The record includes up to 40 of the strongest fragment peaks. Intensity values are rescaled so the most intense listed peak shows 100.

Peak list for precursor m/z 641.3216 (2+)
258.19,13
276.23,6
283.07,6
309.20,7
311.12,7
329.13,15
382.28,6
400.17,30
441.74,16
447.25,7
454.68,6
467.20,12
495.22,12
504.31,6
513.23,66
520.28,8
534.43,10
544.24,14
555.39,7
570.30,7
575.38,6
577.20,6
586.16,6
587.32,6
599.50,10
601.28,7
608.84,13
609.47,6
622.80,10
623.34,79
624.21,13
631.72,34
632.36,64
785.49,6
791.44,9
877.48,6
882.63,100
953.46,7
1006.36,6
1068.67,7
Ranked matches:
- AAADAPPLAAEER [99%]
Formula: C54H88N16O20
Calculated monoisotopic mass: 1280.6361 Da
Error: -5.8 ppm
Matched intensity: 42%
Bond coverage: 7 of 12
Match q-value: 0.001
Stretches of unproven order: P7-L8, A10-R13
Matched peaks: 882.63 = y8 | 632.36 = precursor-H2O++ | 400.17 = b5 | 441.74 = y8++ | 329.13 = b4 | 953.46 = y9 | 570.30 = y11++ | 1068.67 = y10 | 311.12 = b4-H2O | 785.49 = y7 | 575.38 = y5 | 504.31 = y4 | 382.28 = b5-H2O

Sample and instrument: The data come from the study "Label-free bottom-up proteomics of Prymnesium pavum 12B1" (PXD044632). The biological source of the sample is Prymnesium parvum. The sample: strain: 12B1; material: lyophilized cell pellet; extract: tryptic peptides (urea/SDS lysate). The protease used was trypsin. Recorded with CID fragmentation (instrument: Orbitrap Fusion). The fragment scans are low resolution (about ±0.5 m/z).